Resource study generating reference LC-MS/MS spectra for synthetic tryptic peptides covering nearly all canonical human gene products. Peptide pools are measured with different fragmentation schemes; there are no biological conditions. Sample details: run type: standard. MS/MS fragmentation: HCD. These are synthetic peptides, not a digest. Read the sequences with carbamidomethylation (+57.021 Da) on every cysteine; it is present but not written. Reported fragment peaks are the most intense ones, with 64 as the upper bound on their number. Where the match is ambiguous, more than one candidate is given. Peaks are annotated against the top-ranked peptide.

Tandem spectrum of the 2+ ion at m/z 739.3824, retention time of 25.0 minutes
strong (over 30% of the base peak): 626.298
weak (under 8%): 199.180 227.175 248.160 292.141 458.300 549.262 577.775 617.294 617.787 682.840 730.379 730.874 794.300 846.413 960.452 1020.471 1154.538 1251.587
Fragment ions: 248.160 y2 +TK | 458.300 y4 +PL | 846.413 y7 +NCN | 960.452 y8 +N | 549.262 y9^2+ +H | 1154.538 y10 +G | 577.775 y10^2+ | 1251.587 y11 +P | 626.298 y11^2+ | 682.840 y12^2+ +L | 227.175 b2 +LL | 1020.471 b9 | 617.294 y11-H2O^2+ | 617.787 y11-NH3^2+ | 199.180 a2 | 730.379 precursor-H2O^2+ | 730.874 precursor-NH3^2+ | 292.141 int(PGH)
Candidate peptides:
* LLPGHNNCNPLTK (99%)
Modified residues: only the fixed ones; Mass error: -0.3 ppm; Intensity explained: 99%; Backbone bonds with an ion: 8 of 12; Observed mass: 1476.750 Da